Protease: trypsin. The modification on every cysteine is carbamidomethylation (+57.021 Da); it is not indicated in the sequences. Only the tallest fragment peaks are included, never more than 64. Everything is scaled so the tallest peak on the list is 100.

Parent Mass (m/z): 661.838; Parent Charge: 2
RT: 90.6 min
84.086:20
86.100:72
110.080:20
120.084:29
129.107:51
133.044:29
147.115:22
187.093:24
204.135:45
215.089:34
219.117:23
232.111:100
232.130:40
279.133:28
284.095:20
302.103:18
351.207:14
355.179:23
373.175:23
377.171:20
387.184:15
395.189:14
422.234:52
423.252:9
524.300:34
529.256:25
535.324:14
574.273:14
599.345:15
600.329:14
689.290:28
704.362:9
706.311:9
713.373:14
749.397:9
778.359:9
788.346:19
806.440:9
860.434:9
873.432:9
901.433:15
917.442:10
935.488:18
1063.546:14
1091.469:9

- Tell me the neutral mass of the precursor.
  1321.661 Da, where the mass equals 2 times (m/z − 1.00728).

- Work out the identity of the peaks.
  * 147.115 = y1
* 204.135 = y2
* 351.207 = y3
* 422.234 = y4
* 535.324 = y5
* 806.440 = y8
* 935.488 = y9
* 574.273 = b5
* 689.290 = b6
* 788.346 = b7
* 901.433 = b8
* 133.044 = a1
* 232.111 = a2

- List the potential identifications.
  CVKEGDVIAFGK
Reliability: confident, 99%

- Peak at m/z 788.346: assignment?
  The peak at m/z 788.346 belongs to b7, i.e. the first 7 residues (CVKEGDV), charge 1+.

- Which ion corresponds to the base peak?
  The peak at m/z 232.111 comes from a2, that is, the first 2 residues (CV), charge 1+, minus CO.

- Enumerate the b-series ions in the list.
  b5, b6, b7 and b8.